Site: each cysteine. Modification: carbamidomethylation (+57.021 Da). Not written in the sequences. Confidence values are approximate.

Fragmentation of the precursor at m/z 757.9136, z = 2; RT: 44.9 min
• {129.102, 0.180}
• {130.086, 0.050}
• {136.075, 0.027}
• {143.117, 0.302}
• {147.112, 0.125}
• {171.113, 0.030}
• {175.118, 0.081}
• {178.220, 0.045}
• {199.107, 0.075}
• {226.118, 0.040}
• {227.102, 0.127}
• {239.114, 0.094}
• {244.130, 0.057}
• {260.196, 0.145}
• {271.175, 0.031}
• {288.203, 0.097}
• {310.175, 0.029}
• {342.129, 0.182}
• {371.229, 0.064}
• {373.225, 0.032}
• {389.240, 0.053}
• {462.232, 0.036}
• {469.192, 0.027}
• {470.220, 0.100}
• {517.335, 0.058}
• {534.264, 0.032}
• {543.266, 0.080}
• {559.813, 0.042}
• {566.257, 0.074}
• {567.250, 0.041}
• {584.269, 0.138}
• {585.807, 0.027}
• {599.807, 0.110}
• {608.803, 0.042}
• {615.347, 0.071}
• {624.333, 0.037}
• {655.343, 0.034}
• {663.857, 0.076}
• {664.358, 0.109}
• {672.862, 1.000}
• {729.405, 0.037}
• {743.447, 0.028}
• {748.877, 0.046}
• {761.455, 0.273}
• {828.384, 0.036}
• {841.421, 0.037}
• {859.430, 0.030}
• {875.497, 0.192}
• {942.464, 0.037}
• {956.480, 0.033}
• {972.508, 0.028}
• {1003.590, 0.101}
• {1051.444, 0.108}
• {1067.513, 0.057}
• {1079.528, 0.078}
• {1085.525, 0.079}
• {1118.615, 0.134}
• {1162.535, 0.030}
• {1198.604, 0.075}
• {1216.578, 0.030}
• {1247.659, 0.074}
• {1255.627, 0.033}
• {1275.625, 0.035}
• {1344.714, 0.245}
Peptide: GIPEDKNPFKELK
Chance of being right: 0.99
Other possibilities: none in contention
Calculated monoisotopic mass: 1513.8140 Da
Error: -0.9 ppm
Intensity explained: 70%
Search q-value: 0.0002
Residues the ladder does not order: P8-F9
Interpreted peaks: y1 (147.112), y2 (260.196), y3 (389.240), y4 (517.335), y6 (761.455), y7 (875.497), y8 (1003.590), y9 (1118.615), y9++ (559.813), y10 (1247.659), y10++ (624.333), y11 (1344.714), y11++ (672.862), y12++ (729.405), b2 (171.113), b11 (1255.627), y1-H2O (129.102), y1-NH3 (130.086), y3-H2O (371.229), y6-H2O (743.447), y11-H2O++ (663.857), a2 (143.117), int PE-CO (199.107), int PE (227.102), int DK (244.130), int PED (342.129), int PFK (373.225), int PEDKN (584.269), int PFKEL (615.347), y11-H2O++ isotope (664.358)

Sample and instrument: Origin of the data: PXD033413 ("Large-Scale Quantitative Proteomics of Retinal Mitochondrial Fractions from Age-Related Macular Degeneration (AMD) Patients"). Sample from Homo sapiens. The sample: material: retinal pigment epithelium, organelle-enriched fraction; clinical group: early AMD (Minnesota Grading System stage 2). The digesting enzyme was trypsin. Spectra were acquired on Orbitrap Fusion Lumos.